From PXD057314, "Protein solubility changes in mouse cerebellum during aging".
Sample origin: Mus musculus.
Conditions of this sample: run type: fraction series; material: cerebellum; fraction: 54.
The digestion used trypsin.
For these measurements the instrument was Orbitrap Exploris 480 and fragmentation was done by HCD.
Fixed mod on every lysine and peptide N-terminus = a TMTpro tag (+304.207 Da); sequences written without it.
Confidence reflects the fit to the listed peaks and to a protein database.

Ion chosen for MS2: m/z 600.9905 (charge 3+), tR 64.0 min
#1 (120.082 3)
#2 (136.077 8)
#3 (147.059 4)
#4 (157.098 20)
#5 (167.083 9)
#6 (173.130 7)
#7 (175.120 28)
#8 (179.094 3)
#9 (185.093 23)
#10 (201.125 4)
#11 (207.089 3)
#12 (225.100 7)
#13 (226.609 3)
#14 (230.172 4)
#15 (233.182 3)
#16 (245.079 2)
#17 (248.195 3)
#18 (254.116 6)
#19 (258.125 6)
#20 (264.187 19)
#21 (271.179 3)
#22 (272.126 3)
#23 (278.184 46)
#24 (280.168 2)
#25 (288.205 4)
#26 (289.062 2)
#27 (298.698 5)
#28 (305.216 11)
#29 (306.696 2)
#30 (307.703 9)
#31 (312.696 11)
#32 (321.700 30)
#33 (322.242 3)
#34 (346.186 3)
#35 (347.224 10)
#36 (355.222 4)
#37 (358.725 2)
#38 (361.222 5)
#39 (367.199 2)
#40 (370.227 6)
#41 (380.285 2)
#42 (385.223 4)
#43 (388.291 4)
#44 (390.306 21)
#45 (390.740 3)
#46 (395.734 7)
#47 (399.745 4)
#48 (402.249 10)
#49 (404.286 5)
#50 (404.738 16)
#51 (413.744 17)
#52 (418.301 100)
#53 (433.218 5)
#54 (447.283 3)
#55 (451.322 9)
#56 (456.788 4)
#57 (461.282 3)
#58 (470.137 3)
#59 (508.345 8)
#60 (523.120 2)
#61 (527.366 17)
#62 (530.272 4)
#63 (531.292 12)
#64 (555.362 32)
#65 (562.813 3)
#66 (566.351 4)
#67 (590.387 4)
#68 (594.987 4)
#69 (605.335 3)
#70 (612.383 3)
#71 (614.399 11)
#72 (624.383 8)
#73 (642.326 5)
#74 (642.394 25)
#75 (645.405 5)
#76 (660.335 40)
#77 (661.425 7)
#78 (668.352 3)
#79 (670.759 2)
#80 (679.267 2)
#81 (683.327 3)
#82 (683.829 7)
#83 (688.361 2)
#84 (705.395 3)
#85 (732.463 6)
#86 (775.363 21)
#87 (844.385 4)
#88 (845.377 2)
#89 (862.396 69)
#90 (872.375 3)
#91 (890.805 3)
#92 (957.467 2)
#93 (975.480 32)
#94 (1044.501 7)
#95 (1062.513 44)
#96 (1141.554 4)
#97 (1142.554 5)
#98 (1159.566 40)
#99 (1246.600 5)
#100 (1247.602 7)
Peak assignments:
175.120 → y1
288.205 → y2
402.249 → y3
531.292 → y4
660.335 → y5
775.363 → y6
862.396 → y7
975.480 → y8
1062.513 → y9
1159.566 → y10
1246.600 → y11
418.301 → b1
555.362 → b2
278.184 → b2++
642.394 → b3
321.700 → b3++
370.227 → b4++
413.744 → b5++
271.179 → y2-NH3
385.223 → y3-NH3
642.326 → y5-H2O
844.385 → y7-H2O
845.377 → y7-NH3
957.467 → y8-H2O
1044.501 → y9-H2O
1141.554 → y10-H2O
683.327 → y12-H2O++
624.383 → b3-H2O
312.696 → b3-H2O++
361.222 → b4-H2O++
404.738 → b5-H2O++
461.282 → b6-H2O++
390.306 → a1
527.366 → a2
614.399 → a3
594.987 → p-H2O+++
157.098 → int(SP-CO)
167.083 → int(SP-H2O)
173.130 → int(SL-CO)
185.093 → int(SP)
201.125 → int(SL)
207.089 → int(HS-H2O)
225.100 → int(HS)
245.079 → int(DE)
254.116 → int(SPS-H2O)
272.126 → int(SPS)
305.216 → intact tag
1142.554 → y10-H2O M+1
1247.602 → y11 M+1
Peptide call: LHSPSLSDEENLR [0.99]
Modified residues: only the fixed ones; Chemical formula: C70[13C]7H126N20[15N]2O27; Theoretical neutral mass: 1799.9338 Da; Mass error: +8.8 ppm; Explained intensity: 78%; Cleavages seen: 12 of 12; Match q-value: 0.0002; Precursor neutral mass: 1799.950 Da; Order taken from the database: none